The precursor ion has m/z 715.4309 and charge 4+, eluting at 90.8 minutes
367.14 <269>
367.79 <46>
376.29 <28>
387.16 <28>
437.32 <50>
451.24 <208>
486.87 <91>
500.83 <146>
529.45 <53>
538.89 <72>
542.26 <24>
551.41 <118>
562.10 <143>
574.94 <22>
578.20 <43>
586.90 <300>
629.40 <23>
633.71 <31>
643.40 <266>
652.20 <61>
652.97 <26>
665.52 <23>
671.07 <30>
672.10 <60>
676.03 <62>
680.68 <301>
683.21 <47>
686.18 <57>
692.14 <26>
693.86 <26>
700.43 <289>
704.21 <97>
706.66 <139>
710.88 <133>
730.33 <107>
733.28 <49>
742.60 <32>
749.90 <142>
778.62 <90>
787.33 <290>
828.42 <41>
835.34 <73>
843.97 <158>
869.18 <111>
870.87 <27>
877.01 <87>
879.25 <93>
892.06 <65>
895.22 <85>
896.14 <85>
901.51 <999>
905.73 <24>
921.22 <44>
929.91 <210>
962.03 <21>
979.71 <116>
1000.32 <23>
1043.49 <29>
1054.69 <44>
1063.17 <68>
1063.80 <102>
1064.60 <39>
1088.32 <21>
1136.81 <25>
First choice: [TMT6plex]-K[TMT6plex]WQVTAINVGNINNDK[TMT6plex]K[TMT6plex]
Assignment confidence: almost certain
Explained intensity: 62%
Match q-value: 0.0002
Protein match: Glutamate receptor 2 (Gria2, P23819)
Residues: 172-188
Organism: Mus musculus
Neutral mass: 2857.694 Da
Order not shown by the fragments: W2-Q3, G10-I12, N13-D15
Fragment annotation:
ion	m/z
b3	901.51
y8²⁺	680.68
b6²⁺ or y12³⁺	586.90
y10²⁺	787.33
b8²⁺	700.43
b7²⁺	643.40
y13²⁺	929.91
b3²⁺	451.24
y11²⁺	843.97
b4²⁺	500.83
b9²⁺	749.90
parent-H2O⁴⁺	710.88
b5²⁺	551.41
y14²⁺	979.71
y9²⁺	730.33
b15²⁺	1063.80
b10²⁺ or y10-H2O²⁺	778.62
b12²⁺	892.06
y1	376.29
y16²⁺	1136.81

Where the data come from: Sample organism: Mus musculus. Proteins were subjected to digestion with trypsin. Fragmentation type: CID. Fragment m/z values are accurate only to about 0.5.